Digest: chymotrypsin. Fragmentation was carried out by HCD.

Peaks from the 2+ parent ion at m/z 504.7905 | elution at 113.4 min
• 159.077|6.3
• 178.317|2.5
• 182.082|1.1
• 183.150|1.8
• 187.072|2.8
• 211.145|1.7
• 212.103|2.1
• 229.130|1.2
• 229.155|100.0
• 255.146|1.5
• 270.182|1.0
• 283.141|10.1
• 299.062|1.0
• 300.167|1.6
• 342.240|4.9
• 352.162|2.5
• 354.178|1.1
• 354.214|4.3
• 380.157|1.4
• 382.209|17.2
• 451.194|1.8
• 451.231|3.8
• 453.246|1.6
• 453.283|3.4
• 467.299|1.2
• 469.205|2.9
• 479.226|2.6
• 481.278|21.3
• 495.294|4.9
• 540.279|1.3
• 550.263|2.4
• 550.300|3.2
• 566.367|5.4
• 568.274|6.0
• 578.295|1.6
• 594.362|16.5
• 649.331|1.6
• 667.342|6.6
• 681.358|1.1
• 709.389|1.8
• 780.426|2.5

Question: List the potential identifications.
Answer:
  DAPGGAVVLPL (prob. 0.99)

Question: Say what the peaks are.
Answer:
- a2, 159.077
- b2, 187.072
- y2-H2O, 211.145
- PGG internal, 212.103
- y2, 229.155
- AVV internal, 270.182
- APGG internal, 283.141
- y3, 342.240
- b5-H2O, 380.157
- PGGAV internal, 382.209
- b6-H2O, 451.194
- b6, 469.205
- PGGAVV internal, 481.278
- a7, 540.279
- b7-H2O, 550.263
- b7, 568.274
- b8-H2O, 649.331
- b8, 667.342
- b9, 780.426

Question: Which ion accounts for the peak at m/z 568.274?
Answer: m/z 568.274 = b7; the first 7 residues (DAPGGAV), charge 1+.

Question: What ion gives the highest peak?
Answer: Assignment for m/z 229.155: y2, i.e. the last 2 residues (PL), charge 1+.